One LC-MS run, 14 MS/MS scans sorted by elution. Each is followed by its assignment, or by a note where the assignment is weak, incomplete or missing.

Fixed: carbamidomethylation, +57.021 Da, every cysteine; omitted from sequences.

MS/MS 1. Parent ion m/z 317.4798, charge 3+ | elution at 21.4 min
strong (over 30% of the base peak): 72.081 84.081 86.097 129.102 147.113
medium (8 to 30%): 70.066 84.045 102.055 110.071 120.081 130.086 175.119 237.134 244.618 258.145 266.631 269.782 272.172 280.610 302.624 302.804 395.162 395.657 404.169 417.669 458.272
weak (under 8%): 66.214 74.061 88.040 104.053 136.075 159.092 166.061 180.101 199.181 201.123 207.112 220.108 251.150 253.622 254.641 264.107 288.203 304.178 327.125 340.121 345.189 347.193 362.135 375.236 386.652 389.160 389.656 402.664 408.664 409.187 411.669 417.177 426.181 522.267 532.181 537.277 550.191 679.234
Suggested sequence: VHLTDAEK with a calcium ion in place of two protons (+37.947 Da) (unlocalised)
Estimated probability: 0.90
Peaks accounted for:
147.113	y1+
74.061	y1++
347.193	y3+
426.181	y7++
237.134	b2+
302.624	b5++
402.664	b7++
129.102	y1-H2O+
130.086	y1-NH3+
258.145	y2-H2O+
417.177	y7-H2O++
417.669	y7-NH3++
72.081	imm(V)
84.045	imm(E-H2O)
84.081	imm(K-NH3)
86.097	imm(L/I)
102.055	imm(E)
110.071	imm(H)

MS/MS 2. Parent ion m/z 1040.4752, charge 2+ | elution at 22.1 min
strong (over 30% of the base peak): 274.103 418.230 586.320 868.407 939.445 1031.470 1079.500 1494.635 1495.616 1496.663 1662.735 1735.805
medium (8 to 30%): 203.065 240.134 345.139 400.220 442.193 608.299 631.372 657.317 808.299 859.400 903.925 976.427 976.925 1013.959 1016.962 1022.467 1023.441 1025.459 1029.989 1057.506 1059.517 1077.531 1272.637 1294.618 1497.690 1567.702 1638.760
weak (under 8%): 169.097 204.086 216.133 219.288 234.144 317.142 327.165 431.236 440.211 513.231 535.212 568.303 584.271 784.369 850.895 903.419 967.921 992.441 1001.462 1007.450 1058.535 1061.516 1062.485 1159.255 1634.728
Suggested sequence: SDAAPAASDSKPSSAEPAPSSK with a sodium ion in place of a proton (+21.982 Da); the site is not settled
Estimated probability: 0.90
Species: Mus musculus
Peaks accounted for:
234.144	y2+
418.230	y4+
586.320	y6+
1057.506	y11+
1272.637	y13+
1496.663	y15+
1567.702	y16+
784.369	y16++
1638.760	y17+
1735.805	y18+
868.407	y18++
903.925	y19++
939.445	y20++
203.065	b2+
274.103	b3+
345.139	b4+
442.193	b5+
513.231	b6+
584.271	b7+
808.299	b9+
1023.441	b11+
1494.635	b16+
1662.735	b18+
216.133	y2-H2O+
400.220	y4-H2O+
568.303	y6-H2O+
859.400	y18-H2O++
1634.728	a18+
1031.470	prec-H2O++
169.097	int. AP
240.134	int. AAP
327.165	int. PAAS
440.211	int. PAPSS

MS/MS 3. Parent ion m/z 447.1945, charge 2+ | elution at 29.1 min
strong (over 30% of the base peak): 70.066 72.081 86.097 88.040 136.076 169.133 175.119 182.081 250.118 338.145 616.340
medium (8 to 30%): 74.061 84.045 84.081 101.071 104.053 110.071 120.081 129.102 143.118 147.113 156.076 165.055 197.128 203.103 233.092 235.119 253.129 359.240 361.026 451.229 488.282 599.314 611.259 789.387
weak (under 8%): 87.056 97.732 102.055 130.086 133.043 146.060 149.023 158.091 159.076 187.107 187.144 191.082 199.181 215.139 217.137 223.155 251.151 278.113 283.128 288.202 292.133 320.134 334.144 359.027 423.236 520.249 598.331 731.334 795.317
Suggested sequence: AEHICTY
Estimated probability: 0.40
Peaks accounted for:
182.081	y1+
283.128	y2+
338.145	b3+
451.229	b4+
611.259	b5+
320.134	b3-H2O+
423.236	a4+
74.061	imm(T)
84.045	imm(E-H2O)
86.097	imm(L/I)
102.055	imm(E)
110.071	imm(H)
133.043	imm(C(cam))
136.076	imm(Y)

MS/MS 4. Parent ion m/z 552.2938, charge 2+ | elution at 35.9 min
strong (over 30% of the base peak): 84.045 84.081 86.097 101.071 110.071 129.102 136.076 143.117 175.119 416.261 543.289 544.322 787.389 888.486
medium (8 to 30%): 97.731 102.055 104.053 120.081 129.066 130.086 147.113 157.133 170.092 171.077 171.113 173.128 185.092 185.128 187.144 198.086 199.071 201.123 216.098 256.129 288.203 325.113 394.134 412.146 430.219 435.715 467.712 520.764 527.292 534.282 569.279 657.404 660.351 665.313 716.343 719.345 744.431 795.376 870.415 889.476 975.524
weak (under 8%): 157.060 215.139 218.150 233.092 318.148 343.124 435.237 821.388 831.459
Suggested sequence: QSGSSIQGALR
Estimated probability: 0.99
Precursor error: -0.0 ppm | Species: Mus musculus
Peaks accounted for:
175.119	y1+
288.203	y2+
416.261	y4+
544.322	y5+
657.404	y6+
744.431	y7+
831.459	y8+
888.486	y9+
975.524	y10+
216.098	b2+
527.292	y5-NH3+
198.086	b2-H2O+
199.071	b2-NH3+
343.124	b4-NH3+
101.071	a1+
543.289	prec-H2O++
129.066	int. GA
157.133	int. AL-CO
173.128	int. SI-CO
185.128	int. AL
201.123	int. SI
84.045	imm(Q-NH3)
86.097	imm(L/I)

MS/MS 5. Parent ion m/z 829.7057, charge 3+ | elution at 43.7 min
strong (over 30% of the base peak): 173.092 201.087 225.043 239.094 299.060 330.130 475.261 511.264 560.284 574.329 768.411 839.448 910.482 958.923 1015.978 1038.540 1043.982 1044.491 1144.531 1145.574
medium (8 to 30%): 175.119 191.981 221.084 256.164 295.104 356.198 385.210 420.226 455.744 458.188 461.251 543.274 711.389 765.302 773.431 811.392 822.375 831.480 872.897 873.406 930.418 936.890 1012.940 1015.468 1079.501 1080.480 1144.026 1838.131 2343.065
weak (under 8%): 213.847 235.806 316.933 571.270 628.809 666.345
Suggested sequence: AEEAGIGDTPNQEDQAAGHVTQAR with a sodium ion in place of a proton (+21.982 Da); the site is not settled
Estimated probability: 0.90
Peaks accounted for:
175.119	y1+
475.261	y4+
574.329	y5+
711.389	y6+
356.198	y6++
768.411	y7+
839.448	y8+
420.226	y8++
910.482	y9+
455.744	y9++
1038.540	y10+
822.375	y15++
872.897	y16++
930.418	y17++
958.923	y18++
1015.468	y19++
1043.982	y20++
1079.501	y21++
1144.026	y22++
201.087	b2+
330.130	b3+
458.188	b5+
571.270	b6+
511.264	y10-NH3++
173.092	a2+
543.274	a6+
873.406	y16++ isotope
1015.978	y19++ isotope
1044.491	y20++ isotope
1144.531	y22++ isotope

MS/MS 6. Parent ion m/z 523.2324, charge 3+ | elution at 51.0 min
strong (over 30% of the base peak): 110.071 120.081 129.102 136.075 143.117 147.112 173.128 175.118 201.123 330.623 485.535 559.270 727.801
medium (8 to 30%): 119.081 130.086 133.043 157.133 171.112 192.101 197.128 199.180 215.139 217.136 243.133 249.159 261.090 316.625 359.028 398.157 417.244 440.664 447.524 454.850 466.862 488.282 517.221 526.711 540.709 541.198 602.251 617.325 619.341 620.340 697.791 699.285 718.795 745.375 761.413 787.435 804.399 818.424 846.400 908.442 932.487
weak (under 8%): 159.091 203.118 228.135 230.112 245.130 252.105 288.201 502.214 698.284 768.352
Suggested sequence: IGGHGAEYGAEALER and a calcium ion in place of two protons (+37.947 Da), position not fixed by the fragments
Estimated probability: 0.90
Peaks accounted for:
175.118	y1+
417.244	y3+
488.282	y4+
617.325	y5+
745.375	y7+
908.442	y8+
602.251	y11++
447.524	y12+++
699.285	y13++
727.801	y14++
485.535	y14+++
171.112	b2+
228.135	b3+
330.623	b7++
440.664	b9++
540.709	b11++
718.795	y14-H2O++
143.117	a2+
517.221	prec-H2O+++
215.139	int. LE-CO
243.133	int. LE
110.071	imm(H)
136.075	imm(Y)

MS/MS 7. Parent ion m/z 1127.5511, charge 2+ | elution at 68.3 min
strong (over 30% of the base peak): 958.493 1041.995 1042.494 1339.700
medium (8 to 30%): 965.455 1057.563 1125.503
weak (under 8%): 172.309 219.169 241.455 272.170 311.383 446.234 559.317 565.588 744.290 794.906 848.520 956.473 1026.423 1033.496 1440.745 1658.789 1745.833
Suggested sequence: VAPGPSSGCTPGQVPGSSALSSPR picked at isotope +1
Estimated probability: 0.90
Species: Mus musculus
Peaks accounted for:
272.170	y2+
446.234	y4+
559.317	y5+
958.493	y10+
1057.563	y11+
1339.700	y14+
1440.745	y15+
1041.995	y22++
1033.496	y22-NH3++
1042.494	y22++ isotope

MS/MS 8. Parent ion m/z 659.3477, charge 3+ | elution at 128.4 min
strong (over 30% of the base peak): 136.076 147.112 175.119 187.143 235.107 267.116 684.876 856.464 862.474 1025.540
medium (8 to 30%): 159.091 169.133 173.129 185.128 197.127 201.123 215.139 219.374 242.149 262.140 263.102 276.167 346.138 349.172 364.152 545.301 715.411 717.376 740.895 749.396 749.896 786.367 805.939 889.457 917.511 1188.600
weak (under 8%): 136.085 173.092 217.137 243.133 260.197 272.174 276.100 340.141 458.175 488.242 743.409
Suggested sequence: DFTLEPLRGDLPSALSDK picked at isotope +2
Estimated probability: 0.90
Species: Mus musculus
Peaks accounted for:
147.112	y1+
262.140	y2+
349.172	y3+
717.376	y7+
684.876	y13++
749.396	y14++
805.939	y15++
856.464	y16++
263.102	b2+
364.152	b3+
346.138	b3-H2O+
235.107	a2+
749.896	y14++ isotope

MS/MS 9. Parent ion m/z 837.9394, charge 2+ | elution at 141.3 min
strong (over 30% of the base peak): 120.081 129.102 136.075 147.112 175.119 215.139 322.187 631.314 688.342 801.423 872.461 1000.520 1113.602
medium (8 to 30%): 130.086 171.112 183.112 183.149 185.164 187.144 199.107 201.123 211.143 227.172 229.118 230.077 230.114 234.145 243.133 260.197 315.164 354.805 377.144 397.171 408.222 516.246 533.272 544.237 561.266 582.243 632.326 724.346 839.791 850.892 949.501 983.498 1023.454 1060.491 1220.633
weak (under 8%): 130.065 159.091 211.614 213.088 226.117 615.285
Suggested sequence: LADNFIQALGPPDFR picked at isotope +1
Estimated probability: 0.99
Species: Mus musculus
Peaks accounted for:
175.119	y1+
322.187	y2+
631.314	y5+
688.342	y6+
801.423	y7+
872.461	y8+
1000.520	y9+
1113.602	y10+
561.266	b5+
983.498	y9-NH3+
397.171	b4-NH3+
544.237	b5-NH3+
1220.633	b12-NH3+
533.272	a5+
171.112	int. LG
213.088	int. PD
230.077	int. DN
377.144	int. DNF
120.081	imm(F)

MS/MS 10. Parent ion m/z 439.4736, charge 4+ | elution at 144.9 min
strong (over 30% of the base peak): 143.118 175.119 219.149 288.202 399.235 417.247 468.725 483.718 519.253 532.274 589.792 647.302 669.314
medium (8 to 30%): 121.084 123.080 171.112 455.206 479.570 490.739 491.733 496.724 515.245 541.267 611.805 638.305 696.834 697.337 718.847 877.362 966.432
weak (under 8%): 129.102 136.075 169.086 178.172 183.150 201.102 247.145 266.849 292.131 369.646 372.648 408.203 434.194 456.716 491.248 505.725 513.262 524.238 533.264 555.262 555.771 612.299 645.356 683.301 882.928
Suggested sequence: RRMHDLNDALDELR picked at isotope +1
Estimated probability: 0.85
Species: Mus musculus
Peaks accounted for:
175.119	y1+
288.202	y2+
417.247	y3+
532.274	y4+
645.356	y5+
533.264	y13+++
555.262	b9++
611.805	b10++
408.203	b10+++
669.314	b11++
399.235	y3-H2O+
515.245	y4-NH3+
647.302	y11-NH3++

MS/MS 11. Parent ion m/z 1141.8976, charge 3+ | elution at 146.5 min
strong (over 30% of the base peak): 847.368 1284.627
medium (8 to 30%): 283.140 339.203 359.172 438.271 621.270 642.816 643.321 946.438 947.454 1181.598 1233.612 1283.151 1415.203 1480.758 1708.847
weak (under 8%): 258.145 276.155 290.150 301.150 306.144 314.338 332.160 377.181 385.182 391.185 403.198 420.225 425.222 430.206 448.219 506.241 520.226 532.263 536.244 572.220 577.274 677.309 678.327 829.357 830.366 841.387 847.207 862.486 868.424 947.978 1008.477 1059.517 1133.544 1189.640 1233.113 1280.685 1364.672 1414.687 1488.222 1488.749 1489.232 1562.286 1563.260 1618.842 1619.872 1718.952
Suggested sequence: AASAFFTYVSLN[Deamidated]QEGKPMPVPQLVPETEDEK
Estimated probability: 0.65
Other contenders: AASAFFTYVSLNQ[Deamidated]EGKPMPVPQLVPETEDEK (confidence 0.15)
The peaks do not settle the modification site.
Peaks accounted for, taking the likeliest candidate:
276.155	y2+
391.185	y3+
520.226	y4+
621.270	y5+
847.368	y7+
946.438	y8+
1059.517	y9+
1284.627	y11+
642.816	y11++
1480.758	y13+
1708.847	y15+
1133.544	y20++
1233.612	y22++
1283.151	y23++
1364.672	y24++
1415.203	y25++
1488.749	y26++
1562.286	y27++
301.150	b4+
448.219	b5+
258.145	y2-H2O+
829.357	y7-H2O+
1181.598	y21-NH3++
283.140	b4-H2O+
430.206	b5-H2O+
577.274	b6-H2O+
678.327	b7-H2O+
841.387	b8-H2O+
420.225	a5+
306.144	int. SAF
339.203	int. PQL
377.181	int. ASAF
425.222	int. PMPV
438.271	int. VPQL
572.220	int. PETED
643.321	y11++ isotope
830.366	y7-H2O+ isotope

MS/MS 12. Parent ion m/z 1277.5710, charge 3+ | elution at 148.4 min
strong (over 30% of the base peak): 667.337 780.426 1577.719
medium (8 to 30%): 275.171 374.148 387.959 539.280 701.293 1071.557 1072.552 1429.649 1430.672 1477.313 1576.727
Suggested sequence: NMQPTESADSLVEYGEGDQSIFNEDGSFIGAYTGAK picked at isotope +3
Estimated probability: 0.90
Species: Mus musculus
Peaks accounted for:
275.171	y3+
539.280	y5+
667.337	y7+
780.426	y8+
1071.557	y11+
1429.649	y14+
1576.727	y15+
374.148	b3+
701.293	b6+
1072.552	y11+ isotope
1577.719	y15+ isotope

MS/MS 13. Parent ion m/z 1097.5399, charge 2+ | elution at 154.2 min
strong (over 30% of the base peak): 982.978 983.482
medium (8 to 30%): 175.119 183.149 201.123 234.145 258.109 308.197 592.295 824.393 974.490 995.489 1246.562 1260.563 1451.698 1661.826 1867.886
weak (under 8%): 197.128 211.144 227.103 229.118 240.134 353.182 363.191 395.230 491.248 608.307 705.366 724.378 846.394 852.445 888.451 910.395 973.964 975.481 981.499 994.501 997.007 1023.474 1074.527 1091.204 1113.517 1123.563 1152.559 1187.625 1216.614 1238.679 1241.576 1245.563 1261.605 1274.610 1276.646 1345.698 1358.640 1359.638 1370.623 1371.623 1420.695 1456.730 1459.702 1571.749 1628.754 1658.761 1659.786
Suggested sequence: DLPPLSSLEMEEFLTQESK picked at isotope +1
Estimated probability: 0.99
Species: Mus musculus
Peaks accounted for:
234.145	y2+
363.191	y3+
491.248	y4+
592.295	y5+
705.366	y6+
852.445	y7+
981.499	y8+
1241.576	y10+
1370.623	y11+
1867.886	y16+
982.978	y17++
229.118	b2+
973.964	y17-H2O++
201.123	a2+
308.197	int. LPP
395.230	int. PPLS
983.482	y17++ isotope
1371.623	y11+ isotope

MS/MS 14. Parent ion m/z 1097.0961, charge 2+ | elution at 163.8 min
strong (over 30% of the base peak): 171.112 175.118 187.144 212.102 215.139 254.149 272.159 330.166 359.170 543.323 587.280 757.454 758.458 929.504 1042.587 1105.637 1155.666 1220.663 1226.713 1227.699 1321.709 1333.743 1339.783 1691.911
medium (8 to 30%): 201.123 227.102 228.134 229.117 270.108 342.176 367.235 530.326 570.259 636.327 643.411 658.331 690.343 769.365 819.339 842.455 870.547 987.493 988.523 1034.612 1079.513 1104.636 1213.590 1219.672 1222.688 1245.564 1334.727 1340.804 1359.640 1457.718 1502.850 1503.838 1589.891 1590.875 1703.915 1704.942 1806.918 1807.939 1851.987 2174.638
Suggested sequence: LNNFNSYLAILSALDSAPIR picked at isotope +1
Estimated probability: 0.98
Species: Mus musculus
Peaks accounted for:
175.118	y1+
543.323	y5+
929.504	y9+
1042.587	y10+
1155.666	y11+
1226.713	y12+
1339.783	y13+
1502.850	y14+
1589.891	y15+
1703.915	y16+
228.134	b2+
342.176	b3+
1807.939	b17+
254.149	int. LSA-H2O
272.159	int. LSA

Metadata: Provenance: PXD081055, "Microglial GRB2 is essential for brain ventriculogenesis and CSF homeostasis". Derived from Mus musculus. Conditions of this sample: material: whole brain; genotype: microglia-specific Grb2 knockout (Cx3cr1-Cre Grb2 fl/fl); health: hydrocephalus. The proteins were cleaved with trypsin. These are HCD spectra acquired on Q Exactive Plus.